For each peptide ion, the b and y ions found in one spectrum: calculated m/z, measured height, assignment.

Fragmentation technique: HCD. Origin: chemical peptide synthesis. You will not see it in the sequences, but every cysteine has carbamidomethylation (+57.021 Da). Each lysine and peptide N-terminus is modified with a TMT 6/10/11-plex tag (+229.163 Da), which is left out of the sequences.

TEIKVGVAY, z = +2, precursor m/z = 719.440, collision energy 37
182.081;50 <y1+>
253.118;50 <y2+>
331.218;120 <b1+>
460.260;380 <b2+>
465.805;370 <b4++>
515.339;270 <b5++>
543.850;999 <b6++>
573.345;220 <b3+>
593.384;759 <b7++>
628.903;440 <b8++>
865.534;150 <y6+>
930.602;90 <b4+>
978.619;100 <y7+>
1086.692;30 <b6+>
1107.661;80 <y8+>

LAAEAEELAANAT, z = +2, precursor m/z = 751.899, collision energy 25
191.103;91 <y2+>
305.146;182 <y3+>
343.254;30 <b1+>
376.183;121 <y4+>
414.291;30 <b2+>
447.220;91 <y5+>
485.328;61 <b3+>
560.304;30 <y6+>
614.371;151 <b4+>
685.408;212 <b5+>
814.451;272 <b6+>
943.493;999 <b7+>
1056.578;515 <b8+>
1127.615;545 <b9+>
1198.652;393 <b10+>
1312.695;61 <b11+>

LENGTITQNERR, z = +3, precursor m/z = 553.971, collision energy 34
166.114;999 <y2++>
175.119;333 <y1+>
594.808;166 <y10++>
743.397;333 <b11++>
744.409;500 <b5+>

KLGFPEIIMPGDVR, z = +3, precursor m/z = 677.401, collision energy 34
175.119;80 <y1+>
272.148;10 <y5++>
274.187;999 <y2+>
294.218;20 <b1++>
350.760;20 <b2++>
379.270;100 <b3++>
452.805;230 <b4++>
501.331;10 <b5++>
543.289;120 <y5+>
563.800;20 <y10++>
565.852;270 <b6++>
587.428;20 <b1+>
622.394;310 <b7++>
674.329;70 <y6+>
678.936;310 <b8++>
744.457;110 <b9++>
757.534;20 <b3+>
787.413;60 <y7+>
879.007;70 <b12++>
900.497;30 <y8+>
904.602;50 <b4+>
1029.540;10 <y9+>
1126.593;40 <y10+>
1243.781;10 <b7+>

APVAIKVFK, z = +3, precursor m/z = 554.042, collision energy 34
301.207;529 <b1+>
376.276;70 <y1+>
398.260;10 <b2+>
490.339;100 <y4++>
497.328;30 <b3+>
519.857;150 <b6++>
523.344;110 <y2+>
546.881;110 <y5++>
568.366;70 <b4+>
569.392;140 <b7++>
582.399;120 <y6++>
622.413;100 <y3+>
631.934;30 <y7++>
642.926;70 <b8++>
680.460;999 <y8++>

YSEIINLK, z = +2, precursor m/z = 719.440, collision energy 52
376.276;300 <y1+>
393.234;559 <b1+>
480.266;529 <b2+>
489.360;110 <y2+>
603.403;70 <y3+>
609.308;999 <b3+>
716.487;20 <y4+>
722.392;190 <b4+>
835.476;40 <b5+>
949.519;20 <b6+>